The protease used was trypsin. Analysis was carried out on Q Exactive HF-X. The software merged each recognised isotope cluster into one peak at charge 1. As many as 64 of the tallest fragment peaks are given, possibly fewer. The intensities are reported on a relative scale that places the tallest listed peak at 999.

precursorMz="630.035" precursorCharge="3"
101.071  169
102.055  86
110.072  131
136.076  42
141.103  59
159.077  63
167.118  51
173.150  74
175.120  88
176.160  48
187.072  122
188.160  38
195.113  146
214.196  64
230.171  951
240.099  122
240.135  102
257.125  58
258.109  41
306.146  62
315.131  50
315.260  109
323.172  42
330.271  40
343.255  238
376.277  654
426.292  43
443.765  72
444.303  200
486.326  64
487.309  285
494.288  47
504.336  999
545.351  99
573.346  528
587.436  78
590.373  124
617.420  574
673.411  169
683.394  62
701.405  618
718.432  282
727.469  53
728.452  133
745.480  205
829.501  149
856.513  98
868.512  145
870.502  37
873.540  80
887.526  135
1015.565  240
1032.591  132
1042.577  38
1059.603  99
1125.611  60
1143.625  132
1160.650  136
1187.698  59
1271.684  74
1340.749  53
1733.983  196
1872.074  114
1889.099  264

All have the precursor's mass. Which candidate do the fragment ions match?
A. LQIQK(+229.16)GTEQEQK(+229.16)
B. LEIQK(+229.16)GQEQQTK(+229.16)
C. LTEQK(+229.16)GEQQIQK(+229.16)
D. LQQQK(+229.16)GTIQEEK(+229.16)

Candidate C. b and y ions matched to peaks: 2 for A, 1 for B, 11 for C and 1 for D.

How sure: 0.99
Marked peaks:
376.28 y1
504.34 y2
617.42 y3
745.48 y4
873.54 y5
1059.60 y7
829.50 b5
443.77 b6 2+
1015.57 b7
1143.63 b8
1271.68 b9
486.33 y2-H2O
487.31 y2-NH3
727.47 y4-H2O
728.45 y4-NH3
856.51 y5-NH3
1042.58 y7-NH3
868.51 b6-H2O
1125.61 b8-H2O
315.13 int(GEQ)
101.07 immonium Q
102.06 immonium E
230.17 whole tag